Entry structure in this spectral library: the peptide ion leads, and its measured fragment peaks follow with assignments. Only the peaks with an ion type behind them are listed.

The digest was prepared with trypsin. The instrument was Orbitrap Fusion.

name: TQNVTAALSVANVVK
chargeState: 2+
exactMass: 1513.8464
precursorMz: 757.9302
moz: [171.112, 185.128, 186.123, 212.102, 214.119, 230.113, 243.109, 327.131, 344.154, 443.223, 459.292, 530.329, 900.545, 971.588, 1072.631, 1171.706, 1285.753]
y: [49, 8, 14, 10, 14, 100, 9, 10, 61, 12, 10, 26, 14, 25, 62, 11, 15]
ion: ["internal-VA", "internal-AL", "internal-NV-CO", "b2-H2O+", "internal-NV", "b2+", "internal-QN", "b3-NH3+", "b3+", "b4+", "y4+", "y5+", "y9+", "y10+", "y11+", "y12+", "y13+"]
Reliability: firm